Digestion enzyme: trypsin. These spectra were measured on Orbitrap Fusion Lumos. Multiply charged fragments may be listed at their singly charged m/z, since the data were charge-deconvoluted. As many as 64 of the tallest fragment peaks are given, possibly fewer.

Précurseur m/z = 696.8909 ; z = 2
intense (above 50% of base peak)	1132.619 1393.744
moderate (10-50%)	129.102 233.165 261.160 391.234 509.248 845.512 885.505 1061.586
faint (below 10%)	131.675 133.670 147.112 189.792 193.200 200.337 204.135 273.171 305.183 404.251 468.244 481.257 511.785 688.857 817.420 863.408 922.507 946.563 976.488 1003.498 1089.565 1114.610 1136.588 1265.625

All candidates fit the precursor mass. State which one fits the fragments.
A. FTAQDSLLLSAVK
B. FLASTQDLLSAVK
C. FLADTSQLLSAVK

C, that is, FLADTSQLLSAVK. Count of matched b and y ions: 2 for A, 5 for B and 7 for C.

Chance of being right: 99%
What each peak is:
ion	m/z
y1-H2O	129.10
y1	147.11
a2	233.17
b2	261.16
y4	404.25
y8	845.51
y9	946.56
y10	1061.59
y11-H2O	1114.61
y11	1132.62